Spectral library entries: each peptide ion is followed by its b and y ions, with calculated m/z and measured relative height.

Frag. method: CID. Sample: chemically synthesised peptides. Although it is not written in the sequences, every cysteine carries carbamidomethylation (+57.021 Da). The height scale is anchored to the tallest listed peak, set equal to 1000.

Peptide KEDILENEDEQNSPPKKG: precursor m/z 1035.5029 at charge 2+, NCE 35
332.229(20) [y(3)] 373.172(90) [b(3)] 429.282(90) [y(4)] 486.256(110) [b(4)] 526.335(870) [y(5)]
599.340(150) [b(5)] 613.367(160) [y(6)] 614.794(30) [y(11)++] 672.302(20) [b(11)++] 727.410(150) [y(7)]
728.383(270) [b(6)] 729.323(40) [b(12)++] 736.337(20) [y(13)++] 792.879(50) [y(14)++] 821.366(30) [b(14)++]
842.425(80) [b(7)] 849.421(170) [y(15)++] 855.468(160) [y(8)] 906.934(360) [y(16)++] 933.939(60) [b(16)++]
971.468(520) [b(8)] 984.511(850) [y(9)] 997.987(1000) [b(17)++] 1086.495(710) [b(9)] 1099.538(400) [y(10)]
1215.538(220) [b(10)] 1228.580(230) [y(11)] 1342.623(790) [y(12)] 1343.596(330) [b(11)] 1457.639(200) [b(12)]
1471.666(520) [y(13)] 1544.671(720) [b(13)] 1584.750(390) [y(14)] 1641.724(70) [b(14)] 1697.834(190) [y(15)]
1738.777(10) [b(15)] 1812.861(40) [y(16)] 1866.872(50) [b(16)]

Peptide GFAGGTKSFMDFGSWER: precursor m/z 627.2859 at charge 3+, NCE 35
205.097(187) [b(2)] 276.134(154) [b(3)] 304.162(77) [y(2)] 310.164(22) [b(7)++] 317.651(22) [y(5)++]
333.156(55) [b(4)] 353.680(33) [b(8)++] 390.177(55) [b(5)] 391.185(231) [y(6)++] 427.214(77) [b(9)++]
448.698(176) [y(7)++] 490.241(209) [y(3)] 491.225(88) [b(6)] 492.734(308) [b(10)++] 514.219(319) [y(8)++]
550.247(505) [b(11)++] 577.273(363) [y(4)] 587.753(132) [y(9)++] 619.320(176) [b(7)] 623.782(11) [b(12)++]
634.294(879) [y(5)] 652.292(472) [b(13)++] 695.316(99) [y(11)++] 695.808(132) [b(14)++] 706.352(88) [b(8)]
745.840(308) [y(12)++] 774.351(242) [y(13)++] 781.363(297) [y(6)] 788.848(110) [b(15)++] 802.862(549) [y(14)++]
838.380(1000) [y(15)++] 853.420(286) [b(9)] 896.390(253) [y(7)] 984.461(165) [b(10)] 1027.430(77) [y(8)]
1099.488(132) [b(11)]

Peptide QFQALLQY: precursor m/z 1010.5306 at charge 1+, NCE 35
310.140(20) [y(2)] 404.193(70) [b(3)] 423.224(20) [y(3)] 475.230(50) [b(4)] 536.308(40) [y(4)]
588.314(310) [b(5)] 607.345(40) [y(5)] 701.398(740) [b(6)] 735.404(80) [y(6)] 829.457(1000) [b(7)]

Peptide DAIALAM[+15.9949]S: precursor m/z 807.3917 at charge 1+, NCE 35
253.085(20) [y(2)] 300.155(90) [b(3)] 324.122(70) [y(3)] 371.193(140) [b(4)] 437.206(140) [y(4)]
484.277(280) [b(5)] 508.244(250) [y(5)] 555.314(680) [b(6)] 621.328(160) [y(6)] 692.365(20) [y(7)]
702.349(1000) [b(7)]

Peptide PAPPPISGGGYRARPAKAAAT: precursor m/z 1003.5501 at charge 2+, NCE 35
611.322(10) [b(13)++] 629.362(20) [y(7)] 673.868(10) [y(14)++] 689.373(10) [b(14)++] 785.463(20) [y(8)]
822.452(20) [y(17)++] 831.436(30) [b(10)] 837.465(40) [b(17)++] 856.500(40) [y(9)] 870.979(70) [y(18)++]
908.502(30) [b(19)++] 919.505(1000) [y(19)++] 944.021(140) [b(20)++] 955.024(80) [y(20)++] 994.499(130) [b(11)]
1150.600(20) [b(12)] 1346.729(10) [y(14)] 1377.739(30) [b(14)] 1643.898(20) [y(17)] 1740.950(20) [y(18)]

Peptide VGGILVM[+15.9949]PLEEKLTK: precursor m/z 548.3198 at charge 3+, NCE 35
214.119(30) [b(3)] 327.203(70) [b(4)] 440.287(60) [b(5)] 479.284(20) [y(8)++] 539.355(40) [b(6)]
602.336(310) [y(10)++] 658.878(1000) [y(11)++] 715.420(70) [y(12)++] 743.931(580) [y(13)++] 772.442(710) [y(14)++]
957.562(20) [y(8)]

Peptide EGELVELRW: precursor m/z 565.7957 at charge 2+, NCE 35
205.097(60) [y(1)] 316.114(60) [b(3)] 361.198(170) [y(2)] 429.198(50) [b(4)] 463.751(30) [b(8)++]
474.282(220) [y(3)] 501.274(20) [y(8)++] 528.266(120) [b(5)] 603.325(1000) [y(4)] 657.309(40) [b(6)]
702.393(350) [y(5)] 770.393(50) [b(7)] 815.477(110) [y(6)] 926.494(220) [b(8)] 944.520(10) [y(7)]

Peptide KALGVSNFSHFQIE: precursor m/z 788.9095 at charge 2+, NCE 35
261.145(20) [y(2)] 313.223(20) [b(3)] 370.245(10) [b(4)] 389.203(30) [y(3)] 469.313(90) [b(5)]
521.277(40) [b(10)++] 536.271(30) [y(4)] 556.345(20) [b(6)] 594.812(110) [b(11)++] 658.841(910) [b(12)++]
670.388(20) [b(7)] 673.330(50) [y(5)] 689.344(20) [y(12)++] 715.383(1000) [b(13)++] 724.862(20) [y(13)++]
760.362(70) [y(6)] 817.457(50) [b(8)] 904.489(50) [b(9)] 907.431(30) [y(7)] 1021.474(30) [y(8)]
1041.548(160) [b(10)] 1108.506(130) [y(9)] 1188.616(170) [b(11)] 1207.574(20) [y(10)] 1264.596(50) [y(11)]
1316.675(30) [b(12)] 1377.680(30) [y(12)] 1448.717(30) [y(13)]

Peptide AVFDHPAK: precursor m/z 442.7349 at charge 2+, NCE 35
147.113(40) [y(1)] 171.113(320) [b(2)] 218.150(10) [y(2)] 226.634(20) [y(4)++] 315.203(170) [y(3)]
318.181(30) [b(3)] 334.164(10) [b(6)++] 357.682(590) [y(6)++] 369.682(20) [b(7)++] 407.216(170) [y(7)++]
433.208(210) [b(4)] 452.262(100) [y(4)] 567.289(150) [y(5)] 570.267(200) [b(5)] 714.357(1000) [y(6)]
738.357(50) [b(7)]

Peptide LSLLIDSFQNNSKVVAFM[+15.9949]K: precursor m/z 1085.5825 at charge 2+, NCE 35
427.292(222) [b(4)] 441.217(333) [y(3)] 512.254(778) [y(4)] 540.376(111) [b(5)] 611.322(444) [y(5)]
655.403(222) [b(6)] 710.391(222) [y(6)] 758.385(444) [y(13)++] 815.898(333) [y(14)++] 872.440(444) [y(15)++]
889.503(111) [b(8)] 925.518(222) [y(8)] 928.982(111) [y(16)++] 985.524(333) [y(17)++] 1017.562(222) [b(9)]
1029.040(111) [y(18)++] 1039.560(222) [y(9)] 1153.603(444) [y(10)] 1281.662(333) [y(11)] 1428.730(222) [y(12)]
1460.774(222) [b(13)] 1515.762(667) [y(13)] 1559.843(556) [b(14)] 1630.789(556) [y(14)] 1658.911(1000) [b(15)]
1729.948(444) [b(16)] 1743.873(111) [y(15)] 1877.017(222) [b(17)]

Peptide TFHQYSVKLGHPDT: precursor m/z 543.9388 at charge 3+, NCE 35
235.092(19) [y(2)] 249.123(130) [b(2)] 332.145(574) [y(3)] 384.206(37) [y(7)++] 386.182(148) [b(3)]
433.740(37) [y(8)++] 477.256(37) [y(9)++] 496.253(19) [b(8)++] 514.241(93) [b(4)] 526.226(537) [y(5)]
552.795(37) [b(9)++] 558.788(56) [y(10)++] 622.817(222) [y(11)++] 639.310(204) [y(6)] 649.836(1000) [b(11)++]
677.304(74) [b(5)] 691.347(1000) [y(12)++] 698.362(37) [b(12)++] 755.875(74) [b(13)++] 764.336(74) [b(6)]
767.405(93) [y(7)] 863.405(93) [b(7)] 953.505(19) [y(9)] 1116.568(56) [y(10)]

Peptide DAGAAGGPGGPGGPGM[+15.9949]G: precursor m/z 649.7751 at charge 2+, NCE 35
223.075(37) [y(2)] 244.093(74) [b(3)] 315.130(130) [b(4)] 377.149(333) [y(4)] 386.167(296) [b(5)]
434.170(259) [y(5)] 443.188(148) [b(6)] 491.192(37) [y(6)] 500.210(185) [b(7)] 588.245(611) [y(7)]
597.263(185) [b(8)] 702.288(37) [y(9)] 711.306(352) [b(10)] 799.340(444) [y(10)] 808.358(56) [b(11)]
856.362(296) [y(11)] 865.380(222) [b(12)] 913.383(1000) [y(12)] 922.401(426) [b(13)] 984.420(315) [y(13)]
1019.454(19) [b(14)] 1055.458(56) [y(14)] 1076.476(111) [b(15)]

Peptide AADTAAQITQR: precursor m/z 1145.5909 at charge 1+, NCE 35
430.193(10) [b(5)] 501.230(10) [b(6)] 629.289(30) [b(7)] 742.373(30) [b(8)] 787.442(30) [y(7)]
888.490(1000) [y(8)] 1003.517(70) [y(9)]